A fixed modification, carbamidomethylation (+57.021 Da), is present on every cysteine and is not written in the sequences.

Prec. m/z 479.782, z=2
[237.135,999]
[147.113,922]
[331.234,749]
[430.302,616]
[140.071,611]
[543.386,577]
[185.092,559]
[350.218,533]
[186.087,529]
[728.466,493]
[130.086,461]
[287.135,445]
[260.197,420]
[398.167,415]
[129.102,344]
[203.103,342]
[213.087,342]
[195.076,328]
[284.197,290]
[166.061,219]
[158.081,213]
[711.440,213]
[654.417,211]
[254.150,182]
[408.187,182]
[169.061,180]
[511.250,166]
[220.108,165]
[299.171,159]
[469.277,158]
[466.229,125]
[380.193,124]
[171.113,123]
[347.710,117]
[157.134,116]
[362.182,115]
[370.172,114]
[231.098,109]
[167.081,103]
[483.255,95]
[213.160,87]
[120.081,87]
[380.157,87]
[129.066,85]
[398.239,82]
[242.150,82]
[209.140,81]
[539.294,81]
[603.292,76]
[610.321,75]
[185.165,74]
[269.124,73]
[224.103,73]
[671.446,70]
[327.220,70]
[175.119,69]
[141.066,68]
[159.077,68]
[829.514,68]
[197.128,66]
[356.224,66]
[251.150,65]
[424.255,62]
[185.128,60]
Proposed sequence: ETGQIVAIK
Match probability: 80%
Also possible: ETGQLVALK (confidence 15%)
Peak identities (best match): 147.11 y1 | 331.23 y3 | 430.30 y4 | 543.39 y5 | 186.09 int GQ | 728.47 y7 | 130.09 y1-NH3 | 287.14 int TGQ | 260.20 y2 | 398.17 b4-H2O | 129.10 y1-H2O | 203.10 a2 | 213.09 b2-H2O | 284.20 int IVA | 711.44 y7-NH3 | 654.42 y6-NH3 | 511.25 b5-H2O | 299.17 int GQI | 171.11 int VA | 157.13 int AI-CO | 231.10 b2 | 213.16 int IV | 398.24 int GQIV | 242.15 int QI | 610.32 b6-H2O | 185.17 int IV-CO | 269.12 int TGQ-H2O | 671.45 y6 | 141.07 int TG-H2O | 159.08 int TG | 829.51 y8 | 356.22 y7-NH3 2+ | 185.13 int AI

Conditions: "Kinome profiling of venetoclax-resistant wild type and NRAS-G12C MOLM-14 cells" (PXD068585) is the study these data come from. The sample originates from Homo sapiens. Digested with trypsin. These are HCD spectra acquired on Q Exactive HF.